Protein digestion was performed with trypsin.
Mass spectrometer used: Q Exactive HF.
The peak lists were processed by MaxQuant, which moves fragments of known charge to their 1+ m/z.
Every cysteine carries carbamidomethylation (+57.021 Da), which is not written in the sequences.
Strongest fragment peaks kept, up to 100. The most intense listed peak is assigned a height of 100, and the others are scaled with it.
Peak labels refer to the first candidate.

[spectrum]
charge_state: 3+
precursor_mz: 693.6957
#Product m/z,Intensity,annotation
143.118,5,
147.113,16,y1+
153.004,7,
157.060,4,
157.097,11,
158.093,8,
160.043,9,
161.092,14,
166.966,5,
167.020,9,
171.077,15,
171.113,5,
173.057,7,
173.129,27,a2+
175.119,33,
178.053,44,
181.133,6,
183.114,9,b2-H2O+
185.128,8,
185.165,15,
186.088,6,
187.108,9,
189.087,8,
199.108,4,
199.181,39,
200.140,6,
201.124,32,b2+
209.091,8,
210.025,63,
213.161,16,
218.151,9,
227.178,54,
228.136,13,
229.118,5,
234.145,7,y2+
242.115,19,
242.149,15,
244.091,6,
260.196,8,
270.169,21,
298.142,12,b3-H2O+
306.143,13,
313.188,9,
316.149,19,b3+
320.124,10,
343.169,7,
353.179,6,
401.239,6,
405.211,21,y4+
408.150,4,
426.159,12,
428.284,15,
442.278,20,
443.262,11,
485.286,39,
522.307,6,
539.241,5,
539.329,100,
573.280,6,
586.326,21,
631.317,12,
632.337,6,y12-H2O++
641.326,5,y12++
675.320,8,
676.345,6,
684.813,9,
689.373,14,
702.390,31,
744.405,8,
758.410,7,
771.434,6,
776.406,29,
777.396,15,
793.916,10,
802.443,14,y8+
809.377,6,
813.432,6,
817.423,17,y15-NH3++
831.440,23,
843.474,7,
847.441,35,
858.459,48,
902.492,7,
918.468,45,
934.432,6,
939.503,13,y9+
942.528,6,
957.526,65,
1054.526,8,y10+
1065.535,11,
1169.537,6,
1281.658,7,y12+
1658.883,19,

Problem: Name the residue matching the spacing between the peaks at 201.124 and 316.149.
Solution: The two peaks differ by 115.025; this matches aspartate (D), residue mass 115.027.

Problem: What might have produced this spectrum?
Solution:
1. ISDIQQLVQDHGVQLGNSK (0.90)

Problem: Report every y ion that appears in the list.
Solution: y1, y2, y4, y8, y9, y10 and y12.

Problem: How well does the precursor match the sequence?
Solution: Expected m/z 693.6992; deviation -5.0 ppm.

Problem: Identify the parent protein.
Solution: Transcription factor IIIA (PZF1, P39933, Saccharomyces cerevisiae), residues 290 to 308.

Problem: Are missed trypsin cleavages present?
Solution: Zero.